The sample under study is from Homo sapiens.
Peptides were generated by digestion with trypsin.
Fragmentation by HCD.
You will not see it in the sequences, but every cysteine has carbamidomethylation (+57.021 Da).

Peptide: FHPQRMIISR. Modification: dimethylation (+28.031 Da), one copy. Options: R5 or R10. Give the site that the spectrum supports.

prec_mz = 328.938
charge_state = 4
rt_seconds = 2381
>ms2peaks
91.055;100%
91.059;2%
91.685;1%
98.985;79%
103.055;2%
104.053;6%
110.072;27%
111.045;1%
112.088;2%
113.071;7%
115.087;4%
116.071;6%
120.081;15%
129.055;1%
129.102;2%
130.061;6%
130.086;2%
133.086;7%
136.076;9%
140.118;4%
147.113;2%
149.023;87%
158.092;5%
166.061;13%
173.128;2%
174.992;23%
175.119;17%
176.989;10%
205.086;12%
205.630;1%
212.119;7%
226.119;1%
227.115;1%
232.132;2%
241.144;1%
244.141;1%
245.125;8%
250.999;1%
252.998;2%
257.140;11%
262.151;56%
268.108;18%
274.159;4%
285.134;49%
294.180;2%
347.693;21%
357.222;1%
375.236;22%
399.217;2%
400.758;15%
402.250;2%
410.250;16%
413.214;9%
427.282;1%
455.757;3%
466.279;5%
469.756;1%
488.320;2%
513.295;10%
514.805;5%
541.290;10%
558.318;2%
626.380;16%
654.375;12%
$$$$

It is R5, and not R10, that fits y2 at 262.151, b5(2+) at 347.693 and y3 at 375.236. The answer is R5, corresponding to FHPQR[Dimethyl]MIISR.

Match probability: 90%
Marked peaks: 104.053 = Imm-M, 110.072 = Imm-H, 112.088 = Imm-R-NH3, 120.081 = Imm-F, 158.092 = y1-NH3, 175.119 = y1, 232.132 = b5(3+), 244.141 = y2-H2O, 245.125 = y2-NH3, 257.140 = a2, 262.151 = y2, 285.134 = b2, 347.693 = b5(2+), 357.222 = y3-H2O, 375.236 = y3, 402.250 = y6(2+), 410.250 = int. PQR[Dimethyl], 413.214 = b6(2+), 466.279 = y7(2+), 469.756 = b7(2+), 488.320 = y4, 514.805 = y8(2+), 541.290 = int. PQR[Dimethyl]M, 654.375 = int. PQR[Dimethyl]MI